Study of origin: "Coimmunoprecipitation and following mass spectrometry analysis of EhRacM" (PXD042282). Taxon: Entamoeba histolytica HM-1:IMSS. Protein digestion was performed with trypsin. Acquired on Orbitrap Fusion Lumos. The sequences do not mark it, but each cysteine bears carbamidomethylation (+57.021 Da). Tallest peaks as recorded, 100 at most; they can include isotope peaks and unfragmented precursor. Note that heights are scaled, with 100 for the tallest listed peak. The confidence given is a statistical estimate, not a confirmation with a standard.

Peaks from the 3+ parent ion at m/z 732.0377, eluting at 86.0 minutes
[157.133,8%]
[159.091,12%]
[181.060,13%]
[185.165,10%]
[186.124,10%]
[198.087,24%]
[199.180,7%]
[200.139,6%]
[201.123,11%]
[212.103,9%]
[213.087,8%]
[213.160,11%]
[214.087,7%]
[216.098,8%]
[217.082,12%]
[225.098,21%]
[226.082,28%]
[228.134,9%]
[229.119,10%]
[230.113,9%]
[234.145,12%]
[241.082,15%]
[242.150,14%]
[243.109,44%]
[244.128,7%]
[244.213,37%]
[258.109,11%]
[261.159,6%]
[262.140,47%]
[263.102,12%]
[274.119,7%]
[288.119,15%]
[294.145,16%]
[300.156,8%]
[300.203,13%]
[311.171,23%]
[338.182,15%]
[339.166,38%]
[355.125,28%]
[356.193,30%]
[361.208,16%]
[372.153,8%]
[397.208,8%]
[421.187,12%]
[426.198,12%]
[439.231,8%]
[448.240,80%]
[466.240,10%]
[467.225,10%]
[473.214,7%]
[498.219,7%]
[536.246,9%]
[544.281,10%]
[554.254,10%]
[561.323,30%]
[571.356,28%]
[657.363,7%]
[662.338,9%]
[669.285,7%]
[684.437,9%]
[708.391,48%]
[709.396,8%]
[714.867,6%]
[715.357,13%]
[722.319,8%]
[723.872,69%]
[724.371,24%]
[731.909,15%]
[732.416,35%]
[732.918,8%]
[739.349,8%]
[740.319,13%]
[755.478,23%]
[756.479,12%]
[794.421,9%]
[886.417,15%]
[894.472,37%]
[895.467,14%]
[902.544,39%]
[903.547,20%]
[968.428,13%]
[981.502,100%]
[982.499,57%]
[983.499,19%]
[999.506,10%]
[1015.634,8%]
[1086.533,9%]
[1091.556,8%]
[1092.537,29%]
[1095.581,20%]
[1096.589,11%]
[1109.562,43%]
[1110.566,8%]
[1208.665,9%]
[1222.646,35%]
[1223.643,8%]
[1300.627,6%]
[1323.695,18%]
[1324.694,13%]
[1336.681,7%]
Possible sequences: {"QENVSEAIDLISTHLFYSK": "confident, 99%"}
Modified residues: none | Formula: C98H152N24O33 | Calculated mass: 2193.0954 Da | Explained intensity: 17% | Backbone bonds with an ion: 11 of 18 | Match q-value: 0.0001 | Protein match: Importin alpha (EHI_022850, C4LUJ8) | Residues: 58-76 | Organism: Entamoeba histolytica | Measured neutral mass: 2193.091 Da | Order not shown by the fragments: Q1-E2, V4-I8, I11-S12, S18-K19
Peak assignments: y7++ 448.240; b3-NH3 355.125; y9 1095.581; y11 1323.695; b2-NH3 241.082; y11 isotope 1324.694; b9-H2O 968.428; b7-H2O 740.319; y2 234.145; y9 isotope 1096.589; b2 258.109; y4 544.281; y6 794.421; y10 1208.665; a2 230.113; y3 397.208; y7-H2O++ 439.231; b3 372.153; y5 657.363; b6-H2O 669.285